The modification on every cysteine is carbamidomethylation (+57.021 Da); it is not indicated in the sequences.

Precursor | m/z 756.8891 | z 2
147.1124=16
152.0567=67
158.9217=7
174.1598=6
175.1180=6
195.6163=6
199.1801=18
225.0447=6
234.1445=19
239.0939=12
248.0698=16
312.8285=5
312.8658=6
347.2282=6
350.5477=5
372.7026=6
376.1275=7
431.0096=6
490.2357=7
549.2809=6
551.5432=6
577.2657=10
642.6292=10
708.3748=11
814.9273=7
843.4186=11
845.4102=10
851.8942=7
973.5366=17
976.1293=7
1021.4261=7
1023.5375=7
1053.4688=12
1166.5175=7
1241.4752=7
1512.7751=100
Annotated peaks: 147.1124 = y1 +K | 234.1445 = y2 +S | 347.2282 = y3 +L | 1023.5375 = y9 | 490.2357 = b4 | 577.2657 = b5 +S | 1053.4688 = b9 | 549.2809 = a5 | 1512.7751 = precursor
Proposed peptide: [Gln->pyro-Glu]-QLQHSYPTDLLSK (confidence 99%)
PTMs: cyclisation to pyroglutamate on the N-terminus | Calculated monoisotopic mass: 1511.7620 Da | Explained intensity: 39% | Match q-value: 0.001 | Taxon: Caenorhabditis elegans | Order not shown by the fragments: Q1-H4, Y6-D9

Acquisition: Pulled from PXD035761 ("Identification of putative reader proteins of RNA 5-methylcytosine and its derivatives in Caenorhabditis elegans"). Organism(s): Caenorhabditis elegans. Recorded for this sample: material: whole worm lysate, RNA bait pulldown; time: gravid adult; medium: NGM plates with E. coli HB101. The sample was digested using trypsin. Instrument | Q Exactive. Note that fragments of known charge are reported as if singly charged.